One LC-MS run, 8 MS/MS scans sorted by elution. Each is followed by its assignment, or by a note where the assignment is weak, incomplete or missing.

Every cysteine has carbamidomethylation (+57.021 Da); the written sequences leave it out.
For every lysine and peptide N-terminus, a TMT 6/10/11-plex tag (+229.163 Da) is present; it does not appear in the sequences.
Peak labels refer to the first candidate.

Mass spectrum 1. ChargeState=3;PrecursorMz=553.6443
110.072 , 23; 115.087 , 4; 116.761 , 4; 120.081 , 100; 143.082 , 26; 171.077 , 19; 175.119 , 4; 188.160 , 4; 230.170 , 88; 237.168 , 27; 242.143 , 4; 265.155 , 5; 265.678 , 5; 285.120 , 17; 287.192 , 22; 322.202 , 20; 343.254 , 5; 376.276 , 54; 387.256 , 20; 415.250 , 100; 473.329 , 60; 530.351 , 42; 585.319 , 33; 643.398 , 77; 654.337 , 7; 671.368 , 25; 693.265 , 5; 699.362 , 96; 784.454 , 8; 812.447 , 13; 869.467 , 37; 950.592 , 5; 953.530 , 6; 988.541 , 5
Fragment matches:
y(1)	376.276
y(2)	473.329
y(2)^2+	237.168
y(3)	530.351
y(3)^2+	265.678
b(1)	287.192
b(5)-17	699.362
immonium F	120.081
cleaved tag	230.170
Top candidate: GFPGQDGLQGPK
Assignment confidence: possible
Close rivals: none

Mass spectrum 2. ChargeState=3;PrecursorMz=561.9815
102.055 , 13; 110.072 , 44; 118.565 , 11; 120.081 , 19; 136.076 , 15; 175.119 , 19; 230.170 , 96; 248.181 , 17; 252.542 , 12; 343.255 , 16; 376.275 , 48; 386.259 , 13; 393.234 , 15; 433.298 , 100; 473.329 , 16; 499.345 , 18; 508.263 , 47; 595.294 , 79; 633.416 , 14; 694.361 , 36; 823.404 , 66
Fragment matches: no assignments
Top candidate: no confident match

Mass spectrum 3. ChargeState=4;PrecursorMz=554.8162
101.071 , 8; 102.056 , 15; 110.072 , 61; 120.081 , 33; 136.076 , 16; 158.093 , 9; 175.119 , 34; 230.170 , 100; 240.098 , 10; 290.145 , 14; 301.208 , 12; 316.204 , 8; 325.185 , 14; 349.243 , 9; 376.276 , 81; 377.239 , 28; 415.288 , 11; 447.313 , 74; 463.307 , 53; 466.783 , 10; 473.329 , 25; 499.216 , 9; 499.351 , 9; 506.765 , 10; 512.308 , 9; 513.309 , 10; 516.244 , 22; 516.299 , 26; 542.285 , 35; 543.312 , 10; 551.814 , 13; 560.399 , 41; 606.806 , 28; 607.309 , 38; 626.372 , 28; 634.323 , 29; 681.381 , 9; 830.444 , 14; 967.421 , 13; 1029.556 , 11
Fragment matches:
y(1)	175.119
y(2)	290.145
y(4)	516.244
b(2)	499.351
b(7)^2+	516.299
b(8)^2+	551.814
b(15)^3+	681.381
y(1)-17	158.093
y(4)-17	499.216
y(7)-18^2+	513.309
b(5)-17	830.444
b(8)-17^2+	543.312
immonium E	102.056
cleaved tag	230.170
Top candidate: RLCSTLAAALGKPEDR
Assignment confidence: likely
Close rivals: none

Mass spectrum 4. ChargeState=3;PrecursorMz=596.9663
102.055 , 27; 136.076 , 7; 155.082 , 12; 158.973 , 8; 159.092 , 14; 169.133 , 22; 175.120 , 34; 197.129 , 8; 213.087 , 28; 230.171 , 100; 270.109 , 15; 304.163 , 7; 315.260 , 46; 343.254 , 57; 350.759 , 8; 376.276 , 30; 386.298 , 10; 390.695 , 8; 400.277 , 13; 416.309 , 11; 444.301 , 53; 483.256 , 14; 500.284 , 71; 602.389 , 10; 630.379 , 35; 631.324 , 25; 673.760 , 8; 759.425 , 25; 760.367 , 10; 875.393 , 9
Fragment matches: no assignments
Top candidate: none found

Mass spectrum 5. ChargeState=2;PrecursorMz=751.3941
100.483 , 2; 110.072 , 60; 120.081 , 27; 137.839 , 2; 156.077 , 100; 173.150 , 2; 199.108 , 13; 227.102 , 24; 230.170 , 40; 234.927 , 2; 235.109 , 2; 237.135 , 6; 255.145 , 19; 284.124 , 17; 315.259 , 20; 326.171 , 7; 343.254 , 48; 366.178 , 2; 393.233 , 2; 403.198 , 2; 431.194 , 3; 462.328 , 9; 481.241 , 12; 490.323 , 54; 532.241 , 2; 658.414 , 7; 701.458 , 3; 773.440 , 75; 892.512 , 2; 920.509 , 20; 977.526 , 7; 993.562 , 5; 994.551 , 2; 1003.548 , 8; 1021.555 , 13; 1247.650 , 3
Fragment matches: no assignments
Top candidate: none found

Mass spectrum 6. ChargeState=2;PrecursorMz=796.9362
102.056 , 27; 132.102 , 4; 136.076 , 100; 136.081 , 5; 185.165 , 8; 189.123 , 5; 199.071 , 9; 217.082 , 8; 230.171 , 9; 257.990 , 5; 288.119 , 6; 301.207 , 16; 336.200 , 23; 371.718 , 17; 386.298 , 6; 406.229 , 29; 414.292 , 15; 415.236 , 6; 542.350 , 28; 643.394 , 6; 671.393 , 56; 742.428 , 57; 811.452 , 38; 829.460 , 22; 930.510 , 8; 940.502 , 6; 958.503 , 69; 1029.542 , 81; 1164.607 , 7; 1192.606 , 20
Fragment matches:
b(1)	301.207
b(2)	414.292
b(3)	542.350
b(4)	643.394
a(2)	386.298
immonium E	102.056
cleaved tag	230.171
Top candidate: ALQTEAVDCK
Assignment confidence: possible
Close rivals: none

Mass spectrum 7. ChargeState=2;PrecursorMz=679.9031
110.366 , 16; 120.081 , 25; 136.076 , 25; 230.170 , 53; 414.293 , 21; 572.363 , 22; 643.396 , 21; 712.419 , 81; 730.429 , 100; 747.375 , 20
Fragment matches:
b(3)	572.363
b(4)	643.396
b(5)	730.429
b(5)-18	712.419
cleaved tag	230.170
Top candidate: QTLASGARLGR
Assignment confidence: possible
Close rivals: none

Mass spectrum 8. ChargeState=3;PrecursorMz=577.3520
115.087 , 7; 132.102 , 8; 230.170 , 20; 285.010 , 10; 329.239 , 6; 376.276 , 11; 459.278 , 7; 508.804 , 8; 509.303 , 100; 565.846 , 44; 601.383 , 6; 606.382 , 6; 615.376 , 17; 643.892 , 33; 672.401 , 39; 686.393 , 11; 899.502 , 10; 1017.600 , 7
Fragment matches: no assignments
Top candidate: none found

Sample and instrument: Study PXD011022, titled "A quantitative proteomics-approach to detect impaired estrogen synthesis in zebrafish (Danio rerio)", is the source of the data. Sample from Danio rerio. Sample conditions: material: liver; time: 21 days exposure. Protease: trypsin. Recorded on Q Exactive.